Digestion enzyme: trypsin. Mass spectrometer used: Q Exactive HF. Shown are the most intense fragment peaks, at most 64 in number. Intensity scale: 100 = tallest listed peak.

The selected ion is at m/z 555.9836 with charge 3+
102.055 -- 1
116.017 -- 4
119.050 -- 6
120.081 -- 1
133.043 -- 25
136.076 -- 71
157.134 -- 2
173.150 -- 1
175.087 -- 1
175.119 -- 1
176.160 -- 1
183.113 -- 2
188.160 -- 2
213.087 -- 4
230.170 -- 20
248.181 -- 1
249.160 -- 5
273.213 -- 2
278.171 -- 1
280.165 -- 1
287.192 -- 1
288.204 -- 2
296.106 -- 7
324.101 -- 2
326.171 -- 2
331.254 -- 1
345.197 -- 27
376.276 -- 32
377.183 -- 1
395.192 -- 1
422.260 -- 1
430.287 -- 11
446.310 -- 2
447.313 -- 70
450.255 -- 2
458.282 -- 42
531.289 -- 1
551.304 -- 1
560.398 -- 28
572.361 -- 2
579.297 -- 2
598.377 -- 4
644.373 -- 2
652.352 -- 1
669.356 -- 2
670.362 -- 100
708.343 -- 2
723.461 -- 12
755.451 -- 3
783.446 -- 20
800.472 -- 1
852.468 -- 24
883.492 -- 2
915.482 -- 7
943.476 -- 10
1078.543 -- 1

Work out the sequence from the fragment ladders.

The 3+ precursor ion, m/z 555.9836, has neutral mass 1664.929 Da.

The y ions, taken from the C-terminus, build up from water plus a proton (19.018):
y1 376.276: +357.258 = K(+229.16)
y2 447.313: +71.037 = A
y3 560.398: +113.085 = L/I
y4 723.461: +163.063 = Y
y5 883.492: +160.031 = C(+57.02)
Subtracting the last y ion from MH+: 782.44 = residues not identified by this step

From the N-terminus, the b series, with one proton (1.007) as its origin:
b1 345.197: +344.190 = D with the terminal +229.16
b2 458.282: +113.085 = L/I
b4 670.362: +212.080 = a gap consistent with D + P
b5 783.446: +113.084 = L/I
b6 943.476: +160.030 = C(+57.02)

Putting the steps together: [TMT6plex]-DL<212.080>LC[Carbamidomethyl]YLAK[TMT6plex]. This is not a full sequence. L = Leu or Ile.

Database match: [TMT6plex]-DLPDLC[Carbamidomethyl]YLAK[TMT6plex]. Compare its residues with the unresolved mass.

The gap of 212.080 is PD, calculated 212.080.
Total: 1664.921 Da calculated, 1664.929 Da from the precursor.

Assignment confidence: firm
Interpreted peaks: imm. C(cam) (133.043), imm. Y (136.076), internal PD (213.087), whole tag (230.170), internal C[Carbamidomethyl]Y-CO (296.106), internal C[Carbamidomethyl]Y (324.101), internal LPD (326.171), b1 (345.197), y1 (376.276), a2 (430.287), y2 (447.313), b2 (458.282), y3 (560.398), b4-H2O (652.352), b4 (670.362), y4 (723.461), a5 (755.451), b5 (783.446), y5 (883.492), a6 (915.482), b6 (943.476)